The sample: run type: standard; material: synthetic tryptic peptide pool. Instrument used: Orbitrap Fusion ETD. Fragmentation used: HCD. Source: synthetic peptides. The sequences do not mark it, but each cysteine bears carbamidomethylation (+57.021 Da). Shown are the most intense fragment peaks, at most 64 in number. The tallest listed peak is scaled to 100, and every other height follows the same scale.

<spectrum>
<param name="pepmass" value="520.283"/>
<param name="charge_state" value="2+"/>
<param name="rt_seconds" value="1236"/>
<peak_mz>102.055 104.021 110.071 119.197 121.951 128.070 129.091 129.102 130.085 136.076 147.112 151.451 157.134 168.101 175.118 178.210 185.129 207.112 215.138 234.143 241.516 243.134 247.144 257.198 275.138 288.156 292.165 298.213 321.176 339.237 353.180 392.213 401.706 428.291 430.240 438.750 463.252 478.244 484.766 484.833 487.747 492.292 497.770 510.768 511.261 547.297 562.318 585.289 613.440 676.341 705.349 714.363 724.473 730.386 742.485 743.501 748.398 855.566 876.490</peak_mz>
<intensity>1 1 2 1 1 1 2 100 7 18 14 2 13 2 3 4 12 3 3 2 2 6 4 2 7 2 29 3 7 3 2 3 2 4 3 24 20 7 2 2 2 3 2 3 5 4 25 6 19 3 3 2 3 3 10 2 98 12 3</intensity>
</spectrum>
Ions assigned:
| m/z | ion |
|---|---|
| 147.112 | y1 +K |
| 234.143 | y2 +S |
| 321.176 | y3 +S |
| 392.213 | y4 +A |
| 463.252 | y5 +A |
| 562.318 | y6 +V |
| 748.398 | y7 +W |
| 876.490 | y8 +K |
| 438.750 | y8^2+ |
| 292.165 | b2 +YK |
| 478.244 | b3 +W |
| 129.102 | y1-H2O |
| 130.085 | y1-NH3 |
| 730.386 | y7-H2O |
| 430.240 | y8-NH3^2+ |
| 275.138 | b2-NH3 |
| 136.076 | imm. Y |
Match: YKWVAASSK
Confidence: very strong
Mods: none; Molecular formula: C49H74N12O13; Theoretical neutral mass: 1038.5498 Da; Share of listed intensity explained: 69%; Bond coverage: 8 of 8; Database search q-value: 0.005; Observed mass: 1038.551 Da; Peptide ends: one end was not made by the enzyme; Order taken from the database: none